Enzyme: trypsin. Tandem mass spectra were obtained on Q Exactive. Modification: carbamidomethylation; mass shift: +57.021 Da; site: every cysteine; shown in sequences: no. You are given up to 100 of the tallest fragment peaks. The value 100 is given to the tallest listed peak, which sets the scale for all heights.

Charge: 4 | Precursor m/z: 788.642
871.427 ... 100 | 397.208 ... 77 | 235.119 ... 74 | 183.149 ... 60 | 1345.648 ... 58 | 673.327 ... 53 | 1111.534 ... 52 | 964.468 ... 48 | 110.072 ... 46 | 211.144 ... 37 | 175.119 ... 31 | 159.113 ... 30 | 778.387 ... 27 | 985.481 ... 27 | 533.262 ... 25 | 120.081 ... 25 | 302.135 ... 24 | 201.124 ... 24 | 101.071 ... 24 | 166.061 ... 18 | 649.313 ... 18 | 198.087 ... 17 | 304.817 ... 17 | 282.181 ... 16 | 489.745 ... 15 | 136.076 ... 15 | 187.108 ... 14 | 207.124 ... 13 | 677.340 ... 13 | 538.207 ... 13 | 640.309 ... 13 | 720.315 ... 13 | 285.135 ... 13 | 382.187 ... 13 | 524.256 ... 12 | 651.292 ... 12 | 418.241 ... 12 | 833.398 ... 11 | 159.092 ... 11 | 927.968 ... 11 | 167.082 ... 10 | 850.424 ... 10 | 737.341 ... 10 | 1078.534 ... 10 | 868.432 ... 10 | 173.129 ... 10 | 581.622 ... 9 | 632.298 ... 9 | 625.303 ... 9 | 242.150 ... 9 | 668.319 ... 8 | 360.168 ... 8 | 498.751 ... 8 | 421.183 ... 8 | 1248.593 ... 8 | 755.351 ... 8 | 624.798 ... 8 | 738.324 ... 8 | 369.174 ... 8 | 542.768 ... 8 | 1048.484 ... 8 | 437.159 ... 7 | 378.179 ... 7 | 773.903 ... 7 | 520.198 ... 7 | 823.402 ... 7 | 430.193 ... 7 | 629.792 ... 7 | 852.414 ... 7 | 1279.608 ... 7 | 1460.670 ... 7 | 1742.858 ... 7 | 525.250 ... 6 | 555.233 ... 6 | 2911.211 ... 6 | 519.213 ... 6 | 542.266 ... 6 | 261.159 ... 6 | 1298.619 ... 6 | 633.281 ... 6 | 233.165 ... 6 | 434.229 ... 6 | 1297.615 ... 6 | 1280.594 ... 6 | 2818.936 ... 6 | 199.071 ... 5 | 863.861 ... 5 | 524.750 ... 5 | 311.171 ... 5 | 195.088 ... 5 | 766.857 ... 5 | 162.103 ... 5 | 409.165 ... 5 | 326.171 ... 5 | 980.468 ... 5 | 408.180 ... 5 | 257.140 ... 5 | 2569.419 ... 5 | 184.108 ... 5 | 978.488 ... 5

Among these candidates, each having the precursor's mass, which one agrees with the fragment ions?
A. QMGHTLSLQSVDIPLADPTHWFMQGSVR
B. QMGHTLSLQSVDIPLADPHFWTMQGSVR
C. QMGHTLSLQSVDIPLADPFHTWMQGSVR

B, i.e. QMGHTLSLQSVDIPLADPHFWTMQGSVR.

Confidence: secure
What each peak is: {"871.427": "y15 2+", "397.208": "internal PLAD", "235.119": "internal PH", "183.149": "internal IP-CO", "1345.648": "y11", "673.327": "y11 2+", "1111.534": "y9", "964.468": "y8", "110.072": "immonium H", "211.144": "internal IP", "175.119": "y1", "159.113": "internal SV-CO", "778.387": "y7", "985.481": "y17 2+", "533.262": "b10-H2O 2+", "120.081": "immonium F", "302.135": "internal SVD", "201.124": "internal LS", "101.071": "a1", "649.313": "b12 2+", "282.181": "internal PLA", "489.745": "b9-H2O 2+", "187.108": "internal SV", "207.124": "internal PH-CO", "677.340": "y6", "538.207": "b5-NH3", "640.309": "b12-H2O 2+", "285.135": "internal HF", "382.187": "internal PHF", "651.292": "b6-NH3", "418.241": "y4", "159.092": "immonium W", "927.968": "y16 2+", "850.424": "b8-H2O", "737.341": "b7-H2O", "1078.534": "y19 2+", "868.432": "b8", "173.129": "internal LS-CO", "625.303": "y10 2+ isotope", "242.150": "internal LQ", "668.319": "b6", "498.751": "b9 2+", "421.183": "internal ADPH", "1248.593": "y10", "755.351": "b7", "624.798": "y10 2+", "738.324": "b7-NH3", "369.174": "b7-H2O 2+", "542.768": "b10 2+ isotope", "437.159": "b4-NH3", "378.179": "b7 2+", "430.193": "internal QSVD", "1279.608": "b12-H2O", "1460.670": "y12", "555.233": "b5", "542.266": "b10 2+", "1298.619": "b12 isotope", "1297.615": "b12", "1280.594": "b12-NH3", "195.088": "internal GH", "326.171": "internal DIP", "257.140": "internal HF-CO", "978.488": "b9-H2O"}